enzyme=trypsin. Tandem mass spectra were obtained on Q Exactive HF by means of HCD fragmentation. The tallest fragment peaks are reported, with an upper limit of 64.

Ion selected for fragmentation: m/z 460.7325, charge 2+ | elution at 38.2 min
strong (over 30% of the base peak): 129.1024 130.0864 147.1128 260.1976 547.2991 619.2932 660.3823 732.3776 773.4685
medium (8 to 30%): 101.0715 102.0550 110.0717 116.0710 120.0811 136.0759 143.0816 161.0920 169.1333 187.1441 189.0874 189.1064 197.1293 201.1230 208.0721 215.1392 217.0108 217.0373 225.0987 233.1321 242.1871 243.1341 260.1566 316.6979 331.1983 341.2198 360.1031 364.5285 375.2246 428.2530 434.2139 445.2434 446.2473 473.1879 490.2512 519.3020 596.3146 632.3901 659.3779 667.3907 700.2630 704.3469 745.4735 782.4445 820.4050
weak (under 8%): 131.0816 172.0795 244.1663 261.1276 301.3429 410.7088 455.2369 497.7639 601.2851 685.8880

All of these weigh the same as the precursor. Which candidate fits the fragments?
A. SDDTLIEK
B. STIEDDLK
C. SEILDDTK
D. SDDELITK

B - STIEDDLK.

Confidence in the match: 98%
Ion assignments: y1 at 147.1128 | y1-H2O at 129.1024 | y1-NH3 at 130.0864 | y2 at 260.1976 | y5 at 619.2932 | y6 at 732.3776 | a2 at 161.0920 | b2 at 189.0874 | y4 at 490.2512 | immonium E at 102.0550 | internal-IEDD at 473.1879 | internal-EDD at 360.1031 | y3 at 375.2246 | y2-H2O at 242.1871 | y5-H2O at 601.2851